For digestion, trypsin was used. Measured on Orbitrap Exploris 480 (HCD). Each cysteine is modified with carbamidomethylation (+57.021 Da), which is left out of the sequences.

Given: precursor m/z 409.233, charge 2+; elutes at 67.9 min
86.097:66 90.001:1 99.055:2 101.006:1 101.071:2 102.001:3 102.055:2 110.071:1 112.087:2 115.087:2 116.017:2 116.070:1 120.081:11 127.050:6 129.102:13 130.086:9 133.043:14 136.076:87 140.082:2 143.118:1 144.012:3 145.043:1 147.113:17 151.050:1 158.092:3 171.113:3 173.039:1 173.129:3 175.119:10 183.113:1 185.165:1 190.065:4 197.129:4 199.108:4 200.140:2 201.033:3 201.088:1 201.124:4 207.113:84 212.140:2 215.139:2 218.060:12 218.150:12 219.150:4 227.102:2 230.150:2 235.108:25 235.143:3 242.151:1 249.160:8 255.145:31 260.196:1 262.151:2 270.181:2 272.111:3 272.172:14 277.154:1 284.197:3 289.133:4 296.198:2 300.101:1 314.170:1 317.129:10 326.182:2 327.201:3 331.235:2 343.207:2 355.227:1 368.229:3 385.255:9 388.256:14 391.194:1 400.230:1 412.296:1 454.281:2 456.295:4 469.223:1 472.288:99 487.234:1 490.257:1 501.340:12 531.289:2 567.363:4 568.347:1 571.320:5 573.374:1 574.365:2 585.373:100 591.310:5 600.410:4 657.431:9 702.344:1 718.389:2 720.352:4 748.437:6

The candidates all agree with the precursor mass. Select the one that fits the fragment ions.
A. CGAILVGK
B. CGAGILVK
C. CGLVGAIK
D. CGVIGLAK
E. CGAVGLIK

D: CGVIGLAK. How many b and y ions does each candidate match? 4 for A, 4 for B, 8 for C, 10 for D and 5 for E.

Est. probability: 0.99
Ion assignments: 86.097 imm(L/I), 147.113 y(1), 388.256 y(4), 133.043 a(1), 129.102 y(1)-18, 218.060 b(2), 501.340 y(5), 218.150 y(2), 317.129 b(3), 130.086 y(1)-17, 657.431 y(7), 201.124 y(2)-17, 600.410 y(6), 190.065 a(2), 289.133 a(3), 284.197 internal-IGL, 327.201 internal-GVIG, 331.235 y(3), 270.181 internal-GVI, 200.140 y(2)-18, 242.151 internal-GLA, 487.234 b(5), 400.230 prec-18(2+), 469.223 b(5)-18